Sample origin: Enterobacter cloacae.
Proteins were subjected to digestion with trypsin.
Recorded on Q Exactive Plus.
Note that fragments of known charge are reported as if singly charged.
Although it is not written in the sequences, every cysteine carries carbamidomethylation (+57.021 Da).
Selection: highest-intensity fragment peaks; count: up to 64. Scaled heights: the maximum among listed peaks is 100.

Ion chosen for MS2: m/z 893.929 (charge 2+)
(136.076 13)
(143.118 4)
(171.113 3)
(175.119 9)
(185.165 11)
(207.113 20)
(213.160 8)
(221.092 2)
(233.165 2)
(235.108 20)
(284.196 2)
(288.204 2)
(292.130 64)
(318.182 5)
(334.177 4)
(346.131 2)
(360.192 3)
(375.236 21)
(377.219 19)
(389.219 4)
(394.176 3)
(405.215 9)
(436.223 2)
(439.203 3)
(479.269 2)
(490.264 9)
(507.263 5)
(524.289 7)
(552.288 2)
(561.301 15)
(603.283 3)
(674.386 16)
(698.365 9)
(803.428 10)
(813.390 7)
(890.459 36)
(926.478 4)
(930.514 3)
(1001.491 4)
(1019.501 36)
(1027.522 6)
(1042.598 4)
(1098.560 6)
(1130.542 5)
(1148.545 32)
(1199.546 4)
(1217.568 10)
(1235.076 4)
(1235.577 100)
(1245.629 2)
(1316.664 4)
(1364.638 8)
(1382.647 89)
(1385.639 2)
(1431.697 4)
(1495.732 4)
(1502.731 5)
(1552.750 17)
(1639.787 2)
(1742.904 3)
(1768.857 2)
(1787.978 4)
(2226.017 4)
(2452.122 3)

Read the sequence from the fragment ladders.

A neutral mass of 1785.843 Da follows from the precursor at m/z 893.929 with charge 2+.

y ladder, read from the C-terminal end, beginning with water plus a proton (19.018):
y1 175.119: +156.101 = R
y2 288.204: +113.085 = L/I
y3 375.236: +87.032 = S
y4 490.264: +115.028 = D
y5 561.301: +71.037 = A
y6 674.386: +113.085 = L/I
y7 803.428: +129.042 = E
y8 890.459: +87.031 = S
y9 1019.501: +129.042 = E
y10 1148.545: +129.044 = E
y11 1235.577: +87.032 = S
y12 1382.647: +147.070 = F
y13 1495.732: +113.085 = L/I
y14 1552.750: +57.018 = G
From the end of the y ladder to the whole peptide (MH+): 234.10 = a gap, perhaps A + Y, or F + S, or H + P

Starting from a proton (1.007), the b series reads from the N-terminus:
b2 235.108: +234.101 = a gap, perhaps A + Y, or F + S, or H + P
b3 292.130: +57.022 = G
b4 405.215: +113.085 = L/I
b5 552.288: +147.073 = F

So far the sequence reads <234.101>GLFSEESELADSLR, with masses in place of the unread parts. L = Leu or Ile.

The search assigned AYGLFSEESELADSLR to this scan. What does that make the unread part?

234.101 = AY (calculated 234.100)
The peptide's calculated mass is 1785.842 Da.

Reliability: almost certain, 99%
Assignments:
175.119 → y1
288.204 → y2
375.236 → y3
490.264 → y4
561.301 → y5
674.386 → y6
803.428 → y7
890.459 → y8
1019.501 → y9
1148.545 → y10
1235.577 → y11
1382.647 → y12
1495.732 → y13
1552.750 → y14
235.108 → b2
292.130 → b3
405.215 → b4
552.288 → b5
1001.491 → y9-H2O
1130.542 → y10-H2O
1217.568 → y11-H2O
1364.638 → y12-H2O
207.113 → a2
377.219 → a4
524.289 → a5
143.118 → GL-CO internal
171.113 → GL internal
221.092 → YG internal
318.182 → GLF internal
334.177 → YGL internal
346.131 → SEE internal
136.076 → imm Y